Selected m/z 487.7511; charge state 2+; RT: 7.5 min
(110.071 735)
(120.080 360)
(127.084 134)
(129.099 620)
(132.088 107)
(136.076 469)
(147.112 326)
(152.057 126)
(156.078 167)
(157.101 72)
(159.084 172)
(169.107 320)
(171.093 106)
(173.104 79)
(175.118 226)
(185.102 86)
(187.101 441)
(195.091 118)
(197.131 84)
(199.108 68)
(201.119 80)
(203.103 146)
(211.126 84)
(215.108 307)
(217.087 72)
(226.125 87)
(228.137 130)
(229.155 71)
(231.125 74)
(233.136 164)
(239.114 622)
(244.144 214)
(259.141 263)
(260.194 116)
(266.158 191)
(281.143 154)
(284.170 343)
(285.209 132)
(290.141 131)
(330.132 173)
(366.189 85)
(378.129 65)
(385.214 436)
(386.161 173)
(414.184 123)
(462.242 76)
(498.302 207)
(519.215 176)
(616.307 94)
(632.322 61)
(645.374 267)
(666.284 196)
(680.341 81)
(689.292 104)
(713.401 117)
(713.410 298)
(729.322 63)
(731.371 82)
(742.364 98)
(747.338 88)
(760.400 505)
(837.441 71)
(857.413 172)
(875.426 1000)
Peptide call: VDDFITHK [99%]
Modifications: none; Theoretical neutral mass: 973.4869 Da; Precursor error: +0.8 ppm; Share of listed intensity explained: 35%; Bond coverage: 7 of 7; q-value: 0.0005; Precursor neutral mass: 973.488 Da; Order not fixed by the main ion series: none
Interpreted peaks:
m/z 875.426: y7
m/z 110.071: H immonium
m/z 760.400: y6
m/z 385.214: y3
m/z 120.080: F immonium
m/z 284.170: y2
m/z 147.112: y1
m/z 645.374: y5
m/z 498.302: y4
m/z 330.132: b3
m/z 857.413: y7-H2O
m/z 378.129: int DDF

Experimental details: Digestion: trypsin.